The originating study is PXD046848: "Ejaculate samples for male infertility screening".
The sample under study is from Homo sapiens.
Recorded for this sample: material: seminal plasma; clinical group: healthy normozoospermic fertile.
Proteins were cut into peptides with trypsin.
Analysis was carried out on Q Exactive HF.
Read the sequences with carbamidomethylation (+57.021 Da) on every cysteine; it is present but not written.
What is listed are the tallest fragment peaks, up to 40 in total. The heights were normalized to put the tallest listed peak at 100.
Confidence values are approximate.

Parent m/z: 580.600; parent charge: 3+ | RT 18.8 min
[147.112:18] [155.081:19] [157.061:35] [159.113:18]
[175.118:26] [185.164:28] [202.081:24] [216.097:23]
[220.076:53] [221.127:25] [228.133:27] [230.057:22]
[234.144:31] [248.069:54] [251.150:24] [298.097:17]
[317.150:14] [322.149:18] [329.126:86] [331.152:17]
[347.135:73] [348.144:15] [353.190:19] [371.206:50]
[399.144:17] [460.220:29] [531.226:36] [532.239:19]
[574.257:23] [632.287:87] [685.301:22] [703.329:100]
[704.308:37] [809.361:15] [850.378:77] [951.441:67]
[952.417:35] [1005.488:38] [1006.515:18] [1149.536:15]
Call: CSVINSQTFATCHSK [0.99]
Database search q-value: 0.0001 | From protein: Mucin-6 (MUC6, Q6W4X9) | Organism: Homo sapiens | Measured neutral mass: 1738.778 Da
Fragment ions: y1 147.11, y2 234.14, y3 371.21, y4 531.23, y5 632.29, y6 703.33, y7 850.38, y8 951.44, b2 248.07, b3 347.14, b4 460.22, b5 574.26, y3-H2O 353.19, y6-H2O 685.30, b2-H2O 230.06, b3-H2O 329.13, a2 220.08, internal-NS 202.08, internal-SQ 216.10, internal-IN 228.13, internal-CH 298.10, internal-TCH 399.14